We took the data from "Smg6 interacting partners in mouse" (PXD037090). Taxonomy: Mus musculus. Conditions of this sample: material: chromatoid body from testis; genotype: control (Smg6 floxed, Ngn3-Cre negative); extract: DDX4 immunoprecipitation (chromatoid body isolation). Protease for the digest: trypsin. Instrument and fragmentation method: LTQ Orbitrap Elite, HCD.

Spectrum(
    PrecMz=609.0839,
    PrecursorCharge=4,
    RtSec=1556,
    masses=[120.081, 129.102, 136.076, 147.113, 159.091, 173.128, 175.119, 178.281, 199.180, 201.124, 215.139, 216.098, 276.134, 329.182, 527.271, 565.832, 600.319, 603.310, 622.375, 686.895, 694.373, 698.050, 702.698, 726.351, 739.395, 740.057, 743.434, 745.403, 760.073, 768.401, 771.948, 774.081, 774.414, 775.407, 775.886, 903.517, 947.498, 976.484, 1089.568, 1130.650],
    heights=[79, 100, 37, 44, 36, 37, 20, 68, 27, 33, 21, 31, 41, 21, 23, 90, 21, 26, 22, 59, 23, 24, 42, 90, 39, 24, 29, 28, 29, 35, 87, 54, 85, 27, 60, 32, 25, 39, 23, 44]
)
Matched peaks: 147.113 = y1 +K, 775.407 = y6, 976.484 = y8 +SN, 1089.568 = y9 +I, 694.373 = y12²⁺ +GQL, 774.081 = y20³⁺, 201.124 = b2 +IS, 329.182 = b3 +Q, 129.102 = y1-H2O, 173.128 = a2, 120.081 = Imm-F, 136.076 = Imm-Y, 774.414 = y20³⁺+i
Peptide call: ISQLVKETFGQLISNHSQYLK, probability 90%
Modifications: none; Elemental formula: C110H177N29O33; Monoisotopic mass: 2432.3064 Da; Precursor mass error: +0.1 ppm; Protein match: Adenosine deaminase domain-containing protein 1 (Adad1, Q5SUE7); Organism: Mus musculus; Residues whose order the peaks leave open: L4-F9, G10-L12, S14-N15, H16-L20